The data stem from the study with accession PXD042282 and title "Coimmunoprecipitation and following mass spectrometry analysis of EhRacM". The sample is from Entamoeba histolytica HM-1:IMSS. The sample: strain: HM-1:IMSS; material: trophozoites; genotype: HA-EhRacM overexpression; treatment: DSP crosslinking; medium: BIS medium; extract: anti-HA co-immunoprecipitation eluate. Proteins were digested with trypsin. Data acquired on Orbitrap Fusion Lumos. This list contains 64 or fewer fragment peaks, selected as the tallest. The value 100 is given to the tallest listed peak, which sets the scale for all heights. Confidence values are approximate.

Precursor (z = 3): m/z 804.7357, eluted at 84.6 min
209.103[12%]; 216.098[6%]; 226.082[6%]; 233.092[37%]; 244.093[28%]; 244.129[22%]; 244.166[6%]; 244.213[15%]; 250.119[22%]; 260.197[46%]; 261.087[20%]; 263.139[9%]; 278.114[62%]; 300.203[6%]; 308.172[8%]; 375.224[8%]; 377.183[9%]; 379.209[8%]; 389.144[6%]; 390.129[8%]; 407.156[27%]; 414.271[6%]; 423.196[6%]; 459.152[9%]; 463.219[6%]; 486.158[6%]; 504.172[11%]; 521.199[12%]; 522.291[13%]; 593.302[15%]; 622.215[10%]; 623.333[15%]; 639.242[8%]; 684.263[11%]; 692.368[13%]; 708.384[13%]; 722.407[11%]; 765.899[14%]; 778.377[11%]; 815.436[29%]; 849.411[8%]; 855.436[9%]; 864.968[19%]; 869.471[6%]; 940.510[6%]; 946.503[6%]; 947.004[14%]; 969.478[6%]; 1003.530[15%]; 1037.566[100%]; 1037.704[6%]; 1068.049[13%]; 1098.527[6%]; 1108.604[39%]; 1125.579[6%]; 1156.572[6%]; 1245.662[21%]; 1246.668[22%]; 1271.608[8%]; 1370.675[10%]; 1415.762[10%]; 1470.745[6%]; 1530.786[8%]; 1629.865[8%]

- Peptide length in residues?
  Residues: 21.

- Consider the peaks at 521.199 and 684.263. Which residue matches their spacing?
  The spacing of 163.064 matches tyrosine (Y), whose residue mass is 163.063.

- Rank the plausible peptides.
  YNENYVVDGLHAPAFSIFDIK, probability 99%

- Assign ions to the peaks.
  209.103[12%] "int(HA)"; 216.098[6%] "int(NE-CO)"; 226.082[6%] "int(NE-H2O)"; 233.092[37%] "unknown"; 244.093[28%] "int(NE)"; 244.129[22%] "unknown"; 244.166[6%] "unknown"; 244.213[15%] "unknown"; 250.119[22%] "a2"; 260.197[46%] "y2"; 261.087[20%] "b2-NH3"; 263.139[9%] "int(YV)"; 278.114[62%] "b2"; 300.203[6%] "unknown"; 308.172[8%] "int(GLH)"; 375.224[8%] "y3"; 377.183[9%] "int(NYV)"; 379.209[8%] "int(GLHA)"; 389.144[6%] "b3-H2O"; 390.129[8%] "b3-NH3"; 407.156[27%] "b3"; 414.271[6%] "unknown"; 423.196[6%] "int(DGLH)"; 459.152[9%] "unknown"; 463.219[6%] "int(SIFD)"; 486.158[6%] "unknown"; 504.172[11%] "b4-NH3"; 521.199[12%] "b4"; 522.291[13%] "y4"; 593.302[15%] "unknown"; 622.215[10%] "unknown"; 623.333[15%] "y11^2"; 639.242[8%] "unknown"; 684.263[11%] "b5"; 692.368[13%] "unknown"; 708.384[13%] "y13^2"; 722.407[11%] "y6"; 765.899[14%] "y14^2"; 778.377[11%] "unknown"; 815.436[29%] "y15^2"; 849.411[8%] "unknown"; 855.436[9%] "unknown"; 864.968[19%] "y16^2"; 869.471[6%] "y7"; 940.510[6%] "y8"; 946.503[6%] "y17^2"; 947.004[14%] "y17^2 isotope"; 969.478[6%] "unknown"; 1003.530[15%] "y18^2"; 1037.566[100%] "y9"; 1037.704[6%] "unknown"; 1068.049[13%] "y19^2"; 1098.527[6%] "unknown"; 1108.604[39%] "y10"; 1125.579[6%] "unknown"; 1156.572[6%] "unknown"; 1245.662[21%] "y11"; 1246.668[22%] "y11 isotope"; 1271.608[8%] "unknown"; 1370.675[10%] "unknown"; 1415.762[10%] "y13"; 1470.745[6%] "unknown"; 1530.786[8%] "y14"; 1629.865[8%] "y15"

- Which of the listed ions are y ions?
  y2, y3, y4, y6, y7, y8, y9, y10, y11, y13, y14, y15, y16, y17, y18 and y19.

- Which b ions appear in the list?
  b2, b3, b4 and b5.

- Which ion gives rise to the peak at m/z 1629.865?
  Identity of m/z 1629.865: y15 - the last 15 residues (VDGLHAPAFSIFDIK), charge 1+.